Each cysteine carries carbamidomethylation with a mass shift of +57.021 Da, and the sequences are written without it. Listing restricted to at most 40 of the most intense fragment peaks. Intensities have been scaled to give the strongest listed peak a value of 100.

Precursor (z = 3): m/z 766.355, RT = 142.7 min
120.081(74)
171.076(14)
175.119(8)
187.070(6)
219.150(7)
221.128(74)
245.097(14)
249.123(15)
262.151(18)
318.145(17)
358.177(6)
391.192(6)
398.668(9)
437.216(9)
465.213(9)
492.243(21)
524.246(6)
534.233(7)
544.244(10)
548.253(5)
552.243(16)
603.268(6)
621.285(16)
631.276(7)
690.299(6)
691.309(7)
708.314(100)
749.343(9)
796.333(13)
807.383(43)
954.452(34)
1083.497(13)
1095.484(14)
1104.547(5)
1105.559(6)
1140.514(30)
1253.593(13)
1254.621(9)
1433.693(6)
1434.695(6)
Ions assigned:
708.314,y6
221.128,a2
120.081,imm. F
807.383,y7
954.452,y8
1140.514,y10
492.243,y4
262.151,y2
318.145,internal-FP[+15.9949]G
621.285,y5
552.243,internal-P[+15.9949]GFFS
249.123,b2
245.097,internal-PM[+15.9949]
171.076,internal-P[+15.9949]G
1083.497,y9
1253.593,y11
544.244,internal-PM[+15.9949]LGE
465.213,internal-FP[+15.9949]GF
749.343,y13²⁺
175.119,y1
691.309,internal-PM[+15.9949]LGEF
391.192,y3
603.268,y5-H2O
1434.695,y13-CH4SO M+1
187.070,internal-GE
1433.693,y13-CH4SO
690.299,y6-H2O
358.177,internal-PM[+15.9949]L
548.253,b5-H2O
Sequences that fit:
1. TFP[+15.9949]GFFSPM[+15.9949]LGEFVSETESR (0.65)
Precursor neutral mass: 2296.043 Da

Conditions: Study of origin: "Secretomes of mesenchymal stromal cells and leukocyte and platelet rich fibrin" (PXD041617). Sample origin: Homo sapiens. Recorded for this sample: material: L-PRF conditioned medium; extract: conditioned medium, 3 kDa ultrafiltration. Digestion protease: trypsin. Instrument = LTQ Orbitrap Elite; fragmentation = HCD.